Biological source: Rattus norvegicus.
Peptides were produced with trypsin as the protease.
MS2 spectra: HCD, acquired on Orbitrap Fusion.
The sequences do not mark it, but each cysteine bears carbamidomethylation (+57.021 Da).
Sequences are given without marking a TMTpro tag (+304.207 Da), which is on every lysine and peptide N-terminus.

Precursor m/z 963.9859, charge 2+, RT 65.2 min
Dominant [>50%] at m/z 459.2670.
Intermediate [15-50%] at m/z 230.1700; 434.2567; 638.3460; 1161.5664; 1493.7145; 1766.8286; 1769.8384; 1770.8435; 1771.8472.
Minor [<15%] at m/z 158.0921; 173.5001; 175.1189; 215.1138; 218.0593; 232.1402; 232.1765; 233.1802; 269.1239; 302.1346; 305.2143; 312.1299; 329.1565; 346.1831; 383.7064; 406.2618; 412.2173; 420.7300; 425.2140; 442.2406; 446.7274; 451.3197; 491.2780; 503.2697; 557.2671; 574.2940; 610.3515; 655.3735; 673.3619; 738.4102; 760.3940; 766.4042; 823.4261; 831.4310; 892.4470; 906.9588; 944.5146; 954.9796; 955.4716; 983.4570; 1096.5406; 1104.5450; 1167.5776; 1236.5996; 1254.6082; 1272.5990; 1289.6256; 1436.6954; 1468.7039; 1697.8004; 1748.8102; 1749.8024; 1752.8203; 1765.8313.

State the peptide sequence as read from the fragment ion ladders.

Precursor: m/z 963.9859; charge: 2+; neutral mass: 1925.957 Da.

y ions in order from the C-terminus, measured from water plus a proton (19.018):
y1 175.1189: +156.1011 = R
y2 232.1402: +57.0213 = G
y3 346.1831: +114.0429 = N
y4 459.2670: +113.0839 = L/I
y5 574.2940: +115.0270 = D
y6 673.3619: +99.0679 = V
y7 760.3940: +87.0321 = S
y8 831.4310: +71.0370 = A
y9 944.5146: +113.0836 = L/I
y10 1104.5450: +160.0304 = C(+57.02)
y11 1161.5664: +57.0214 = G
y12 1289.6256: +128.0592 = Q
y13 1436.6954: +147.0698 = F
y14 1493.7145: +57.0191 = G
The whole peptide (MH+) lies 433.25 above the last y ion, matching E with the terminal +304.21

b series, N-terminal end first, starting from the mass of a proton (1.007):
b1 434.2567: +433.2494 = E with the terminal +304.21
b2 491.2780: +57.0213 = G
b3 638.3460: +147.0680 = F
b4 766.4042: +128.0582 = Q
b5 823.4261: +57.0219 = G
b6 983.4570: +160.0309 = C(+57.02)
b7 1096.5406: +113.0836 = L/I
b8 1167.5776: +71.0370 = A
b9 1254.6082: +87.0306 = S
b11 1468.7039: +214.0957 = maybe D + V; order not shown

The peptide comes out as EGFQGCLASVDLNGR, calculated mass 1925.959 Da. The masses do not tell L from I, so that choice is not read from the ladders.

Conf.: very strong
Fragment assignments: 158.0921 -> y_1-NH3, 175.1189 -> y_1, 215.1138 -> y_2-NH3, 218.0593 -> internal GC, 232.1402 -> y_2, 302.1346 -> internal SVD, 305.2143 -> intact tag, 329.1565 -> y_3-NH3, 346.1831 -> y_3, 406.2618 -> a_1, 434.2567 -> b_1, 442.2406 -> y_4-NH3, 459.2670 -> y_4, 491.2780 -> b_2, 557.2671 -> y_5-NH3, 574.2940 -> y_5, 610.3515 -> a_3, 638.3460 -> b_3, 673.3619 -> y_6, 738.4102 -> a_4, 760.3940 -> y_7, 766.4042 -> b_4, 823.4261 -> b_5, 831.4310 -> y_8, 944.5146 -> y_9, 954.9796 -> precursor-H2O^2, 955.4716 -> precursor-NH3^2, 983.4570 -> b_6, 1096.5406 -> b_7, 1104.5450 -> y_10, 1161.5664 -> y_11, 1167.5776 -> b_8, 1236.5996 -> b_9-H2O, 1254.6082 -> b_9, 1272.5990 -> y_12-NH3, 1289.6256 -> y_12, 1436.6954 -> y_13, 1468.7039 -> b_11, 1493.7145 -> y_14